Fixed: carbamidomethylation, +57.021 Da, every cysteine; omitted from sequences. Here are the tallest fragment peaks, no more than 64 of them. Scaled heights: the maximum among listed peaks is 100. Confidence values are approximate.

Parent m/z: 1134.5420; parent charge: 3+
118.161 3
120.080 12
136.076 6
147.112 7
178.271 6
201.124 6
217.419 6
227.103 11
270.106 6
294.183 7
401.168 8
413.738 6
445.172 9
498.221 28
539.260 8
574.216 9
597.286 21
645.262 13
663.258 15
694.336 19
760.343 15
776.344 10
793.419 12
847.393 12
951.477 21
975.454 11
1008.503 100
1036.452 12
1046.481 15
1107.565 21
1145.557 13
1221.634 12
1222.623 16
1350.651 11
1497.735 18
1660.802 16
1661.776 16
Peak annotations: y10 = 1008.503, internal PDGID = 498.221, internal PDGIDV = 597.286, y11 = 1107.565, y9 = 951.477, y6 = 694.336, y14 = 1497.735, y15 = 1660.802, b10 = 1046.481, b6 = 663.258, b11 = 1145.557, b6-H2O = 645.262, y12 = 1221.634, b8 = 847.393, immonium F = 120.080, y7 = 793.419, y13 = 1350.651, b9 = 975.454, b7 = 776.344, b5-H2O = 574.216, b4-H2O = 445.172, internal DGID = 401.168, y2 = 294.183, y1 = 147.112, immonium Y = 136.076, internal TV = 201.124
Potential peptides:
#1 EDFAEALAQAVPDGIDVYFENVGGTVGDEVFK (confident, 99%)
Elemental formula: C153H225N35O53; Calculated monoisotopic mass: 3400.5987 Da; Matched intensity: 80%; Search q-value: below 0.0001

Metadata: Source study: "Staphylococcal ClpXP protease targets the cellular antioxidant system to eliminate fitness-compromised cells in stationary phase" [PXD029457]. Material from Staphylococcus aureus was analysed. Protease: trypsin. The mass spectrometer used for acquisition was Orbitrap Fusion Lumos.